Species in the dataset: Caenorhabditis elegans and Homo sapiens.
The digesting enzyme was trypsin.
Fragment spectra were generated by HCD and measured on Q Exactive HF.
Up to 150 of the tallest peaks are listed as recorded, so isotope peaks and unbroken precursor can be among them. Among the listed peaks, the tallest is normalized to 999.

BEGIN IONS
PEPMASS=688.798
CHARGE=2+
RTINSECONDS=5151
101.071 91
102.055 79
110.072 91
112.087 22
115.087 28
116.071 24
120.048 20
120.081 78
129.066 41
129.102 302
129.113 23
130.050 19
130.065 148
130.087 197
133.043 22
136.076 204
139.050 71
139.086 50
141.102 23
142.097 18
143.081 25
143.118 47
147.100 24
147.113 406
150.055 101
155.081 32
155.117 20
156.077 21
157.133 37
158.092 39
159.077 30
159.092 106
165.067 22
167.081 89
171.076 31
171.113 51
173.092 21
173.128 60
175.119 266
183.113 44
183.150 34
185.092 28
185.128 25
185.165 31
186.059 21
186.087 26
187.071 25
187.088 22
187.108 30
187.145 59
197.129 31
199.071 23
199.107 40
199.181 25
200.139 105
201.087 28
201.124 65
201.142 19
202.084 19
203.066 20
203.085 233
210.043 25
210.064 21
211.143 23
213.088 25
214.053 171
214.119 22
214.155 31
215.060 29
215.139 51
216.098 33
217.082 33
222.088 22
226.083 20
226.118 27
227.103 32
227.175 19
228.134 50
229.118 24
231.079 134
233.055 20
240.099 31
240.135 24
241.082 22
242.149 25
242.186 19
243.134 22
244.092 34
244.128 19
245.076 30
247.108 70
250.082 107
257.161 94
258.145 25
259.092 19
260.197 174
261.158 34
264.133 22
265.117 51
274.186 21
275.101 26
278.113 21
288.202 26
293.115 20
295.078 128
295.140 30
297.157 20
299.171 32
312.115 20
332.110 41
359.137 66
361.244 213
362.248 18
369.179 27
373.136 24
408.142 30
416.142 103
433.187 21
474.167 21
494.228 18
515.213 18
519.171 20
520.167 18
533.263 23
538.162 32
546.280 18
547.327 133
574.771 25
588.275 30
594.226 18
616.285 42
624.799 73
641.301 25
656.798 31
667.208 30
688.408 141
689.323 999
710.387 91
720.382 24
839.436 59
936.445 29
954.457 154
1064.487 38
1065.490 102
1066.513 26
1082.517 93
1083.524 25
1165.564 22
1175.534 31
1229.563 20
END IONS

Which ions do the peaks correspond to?
101.071 [Q immonium], 102.055 [E immonium], 120.048 [a1], 129.102 [y1-H2O], 130.087 [y1-NH3], 136.076 [Y immonium], 147.113 [y1], 159.092 [W immonium], 231.079 [b2-CH4SO], 242.186 [y2-H2O], 260.197 [y2], 295.078 [b2], 359.137 [b3-CH4SO], 361.244 [y3], 362.248 [y3+i], 373.136 [internal QDE], 408.142 [internal DEY], 474.167 [b4-CH4SO], 520.167 [internal M[Oxidation]QDE], 538.162 [b4], 547.327 [y4], 656.798 [prec-CH4SO^2], 667.208 [b5], 710.387 [y5], 839.436 [y6], 936.445 [y7-H2O], 954.457 [y7], 1065.490 [y8-NH3], 1082.517 [y8], 1083.524 [y8+i]

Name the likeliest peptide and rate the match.
M[Oxidation]M[Oxidation]QDEYWTLK (confident, 99%)

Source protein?
Lupus La protein (ssb-1, O01806, Caenorhabditis elegans), residues 183 to 192.

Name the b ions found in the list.
b2, b4 and b5.

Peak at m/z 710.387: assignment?
That peak, m/z 710.387, is y5: the last 5 residues (YWTLK), charge 1+.

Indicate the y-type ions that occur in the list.
y1, y2, y3, y4, y5, y6, y7 and y8.